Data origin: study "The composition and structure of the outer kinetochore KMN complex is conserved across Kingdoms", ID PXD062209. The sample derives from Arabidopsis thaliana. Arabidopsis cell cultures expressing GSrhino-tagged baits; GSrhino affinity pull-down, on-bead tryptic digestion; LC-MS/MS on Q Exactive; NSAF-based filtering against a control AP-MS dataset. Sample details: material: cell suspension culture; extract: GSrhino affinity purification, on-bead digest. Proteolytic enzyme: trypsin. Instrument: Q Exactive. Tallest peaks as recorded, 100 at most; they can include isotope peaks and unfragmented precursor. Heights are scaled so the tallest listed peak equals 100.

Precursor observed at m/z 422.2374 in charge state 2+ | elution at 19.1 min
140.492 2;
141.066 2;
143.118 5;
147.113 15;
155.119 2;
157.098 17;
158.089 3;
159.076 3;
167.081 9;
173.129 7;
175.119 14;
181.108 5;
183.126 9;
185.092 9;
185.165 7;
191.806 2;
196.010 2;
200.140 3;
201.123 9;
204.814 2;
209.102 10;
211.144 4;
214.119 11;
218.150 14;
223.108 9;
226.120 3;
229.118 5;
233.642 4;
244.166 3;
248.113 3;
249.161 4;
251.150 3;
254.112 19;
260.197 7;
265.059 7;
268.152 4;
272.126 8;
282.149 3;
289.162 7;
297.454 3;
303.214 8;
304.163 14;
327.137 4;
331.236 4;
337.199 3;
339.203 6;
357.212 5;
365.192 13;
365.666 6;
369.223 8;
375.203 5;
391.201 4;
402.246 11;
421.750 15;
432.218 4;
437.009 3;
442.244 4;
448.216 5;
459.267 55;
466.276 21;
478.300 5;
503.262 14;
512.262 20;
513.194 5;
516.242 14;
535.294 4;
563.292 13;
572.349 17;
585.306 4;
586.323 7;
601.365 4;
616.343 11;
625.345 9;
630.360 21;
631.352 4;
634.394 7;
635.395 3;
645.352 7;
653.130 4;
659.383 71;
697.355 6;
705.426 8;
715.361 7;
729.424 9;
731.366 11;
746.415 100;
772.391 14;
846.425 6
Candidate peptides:
#1 PSSIGLGGR, probability 99%
Chemical formula: C35H62N12O12
Calculated monoisotopic mass: 842.4610 Da
Bonds covered: 7 of 8
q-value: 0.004
Taxon: Arabidopsis thaliana
Neutral mass: 842.460 Da
Annotation: 746.415 y8, 659.383 y7, 459.267 y5, 254.112 b3-H2O, 157.098 a2, 572.349 y6, 175.119 y1, 402.246 y4, 201.123 internal SI, 185.092 b2, 167.081 b2-H2O, 272.126 b3, 289.162 y3, 173.129 internal SI-CO, 442.244 y5-NH3